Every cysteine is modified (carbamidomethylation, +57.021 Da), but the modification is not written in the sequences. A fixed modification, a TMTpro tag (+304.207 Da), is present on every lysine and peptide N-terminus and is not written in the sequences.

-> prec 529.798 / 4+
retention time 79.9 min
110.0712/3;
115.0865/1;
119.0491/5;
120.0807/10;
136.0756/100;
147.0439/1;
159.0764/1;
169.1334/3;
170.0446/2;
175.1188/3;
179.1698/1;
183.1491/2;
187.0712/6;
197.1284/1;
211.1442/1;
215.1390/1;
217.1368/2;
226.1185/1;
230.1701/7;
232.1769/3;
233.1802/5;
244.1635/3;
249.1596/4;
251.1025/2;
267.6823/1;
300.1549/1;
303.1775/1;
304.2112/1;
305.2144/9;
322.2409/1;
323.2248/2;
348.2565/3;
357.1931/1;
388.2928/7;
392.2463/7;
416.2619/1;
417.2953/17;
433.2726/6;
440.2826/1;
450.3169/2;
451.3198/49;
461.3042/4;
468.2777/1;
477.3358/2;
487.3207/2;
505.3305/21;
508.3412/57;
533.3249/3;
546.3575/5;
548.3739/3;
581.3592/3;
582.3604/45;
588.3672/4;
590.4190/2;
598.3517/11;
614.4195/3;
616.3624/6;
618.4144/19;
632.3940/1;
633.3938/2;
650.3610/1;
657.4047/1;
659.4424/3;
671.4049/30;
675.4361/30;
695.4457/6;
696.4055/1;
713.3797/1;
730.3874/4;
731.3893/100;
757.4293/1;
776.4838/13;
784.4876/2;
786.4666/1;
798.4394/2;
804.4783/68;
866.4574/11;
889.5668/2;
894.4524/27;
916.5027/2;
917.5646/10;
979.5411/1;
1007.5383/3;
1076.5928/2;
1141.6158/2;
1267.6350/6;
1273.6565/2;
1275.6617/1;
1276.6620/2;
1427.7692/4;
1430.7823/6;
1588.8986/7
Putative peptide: QLIMANPQMQQLIQR
Probability: 90%
Modifications: only the fixed ones | Chemical formula: C85[13C]7H159N25[15N]2O25S2 | Theoretical neutral mass: 2115.1617 Da | Matched intensity: 4% | Bond coverage: 9 of 14 | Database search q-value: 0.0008 | Precursor neutral mass: 2115.163 Da
Ion assignments:
175.12  y1
303.18  y2
305.21  cleaved tag
416.26  y3
433.27  b1
546.36  b2
657.40  y5
659.44  b3
916.50  y7
1141.62  y9

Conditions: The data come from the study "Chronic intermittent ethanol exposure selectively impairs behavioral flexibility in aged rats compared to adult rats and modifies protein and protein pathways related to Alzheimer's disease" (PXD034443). Sample species: Rattus norvegicus. Recorded for this sample: material: hippocampus; time: aged (70 weeks old at start); tmt mix: ethanol gavage and water gavage rats; fraction: 15. Enzyme: trypsin. Recorded on Q Exactive HF.